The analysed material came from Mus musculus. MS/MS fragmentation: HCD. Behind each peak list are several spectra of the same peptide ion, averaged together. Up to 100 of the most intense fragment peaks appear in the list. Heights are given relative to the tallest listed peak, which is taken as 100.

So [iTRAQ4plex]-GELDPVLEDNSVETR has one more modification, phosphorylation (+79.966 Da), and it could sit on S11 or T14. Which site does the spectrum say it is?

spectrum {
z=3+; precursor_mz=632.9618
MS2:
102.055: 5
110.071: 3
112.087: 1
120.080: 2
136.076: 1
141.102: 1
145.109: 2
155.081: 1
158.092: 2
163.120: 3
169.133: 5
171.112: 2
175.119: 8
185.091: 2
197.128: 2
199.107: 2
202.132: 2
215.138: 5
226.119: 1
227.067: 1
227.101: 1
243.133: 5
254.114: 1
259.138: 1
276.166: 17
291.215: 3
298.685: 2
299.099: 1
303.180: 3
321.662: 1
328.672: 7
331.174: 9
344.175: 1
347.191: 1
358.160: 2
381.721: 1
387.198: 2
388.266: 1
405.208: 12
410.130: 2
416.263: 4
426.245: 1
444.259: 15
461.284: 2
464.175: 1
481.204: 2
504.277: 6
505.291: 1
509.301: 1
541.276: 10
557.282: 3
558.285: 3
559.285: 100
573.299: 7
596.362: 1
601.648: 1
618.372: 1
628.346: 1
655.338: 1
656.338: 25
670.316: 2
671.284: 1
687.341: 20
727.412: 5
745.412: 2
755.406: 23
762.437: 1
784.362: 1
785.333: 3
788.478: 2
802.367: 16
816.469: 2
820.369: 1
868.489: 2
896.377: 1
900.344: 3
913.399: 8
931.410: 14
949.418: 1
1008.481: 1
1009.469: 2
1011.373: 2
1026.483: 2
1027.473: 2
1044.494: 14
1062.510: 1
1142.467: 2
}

ion(s): y2 at 276.166, y3 at 405.208 and y4 at 504.277 | fits: S11 | does not fit: T14. S11 bears the modification, and the peptide is [iTRAQ4plex]-GELDPVLEDNS[Phospho]VETR.

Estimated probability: 0.99
Fragment annotation:
102.055: immonium E
112.087: immonium R-NH3
145.109: cleaved tag
158.092: y1-NH3
169.133: int(PV-CO)
175.119: y1
197.128: int(PV)
202.132: b1
215.138: int(EL-CO)
243.133: int(EL)
259.138: y2-NH3
276.166: y2
303.180: a2
331.174: b2
344.175: y6-H3PO4^2
358.160: int(ELD)
387.198: y3-H2O
405.208: y3
416.263: a3
426.245: b3-H2O
444.259: b3
504.277: y4
541.276: b4-H2O
559.285: b4
573.299: y5-H3PO4
628.346: a5
656.338: b5
671.284: y5
687.341: y6-H3PO4
727.412: a6
755.406: b6
802.367: y7-H3PO4
868.489: b7
900.344: y7
931.410: y8-H3PO4
1011.373: y8-H2O
1044.494: y9-H3PO4
1142.467: y9